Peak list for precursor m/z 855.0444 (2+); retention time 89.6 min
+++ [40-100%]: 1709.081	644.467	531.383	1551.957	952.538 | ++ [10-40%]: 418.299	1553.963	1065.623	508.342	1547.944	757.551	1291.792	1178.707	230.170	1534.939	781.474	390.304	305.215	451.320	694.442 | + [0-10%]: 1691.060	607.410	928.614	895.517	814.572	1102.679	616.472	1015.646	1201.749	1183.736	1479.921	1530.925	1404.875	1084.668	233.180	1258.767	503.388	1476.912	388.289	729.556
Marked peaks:
- tag ion, 305.215
- a1, 390.304
- b1, 418.299
- y1, 451.320
- a2, 503.388
- y2, 508.342
- b2, 531.383
- y3, 607.410
- a3, 616.472
- b3, 644.467
- y4, 694.442
- a4, 729.556
- b4, 757.551
- y5, 781.474
- b5, 814.572
- y6, 895.517
- b6, 928.614
- y7, 952.538
- b7, 1015.646
- y8, 1065.623
- b8-H2O, 1084.668
- b8, 1102.679
- y9, 1178.707
- b9-H2O, 1183.736
- b9, 1201.749
- b10, 1258.767
- y10, 1291.792
- precursor, 1709.081
Putative peptide: [+304.2071]-LLIIGNSSVGK[+304.2071] (confidence 0.60); or [+304.2071]-ILIIGNSSVGK[+304.2071] (confidence 0.30); or [+304.2071]-LLLIGNSSVGK[+304.2071] (confidence 0.05)
Observed mass: 1708.074 Da

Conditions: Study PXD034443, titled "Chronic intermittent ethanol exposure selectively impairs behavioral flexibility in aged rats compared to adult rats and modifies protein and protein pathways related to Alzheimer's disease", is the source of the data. The sample analysed here came from Rattus norvegicus. Recorded for this sample: material: hippocampus; time: young adult (8 weeks old at start); tmt mix: ethanol gavage and water gavage rats; fraction: 2. Digestion enzyme: trypsin. Spectrometer: Q Exactive HF.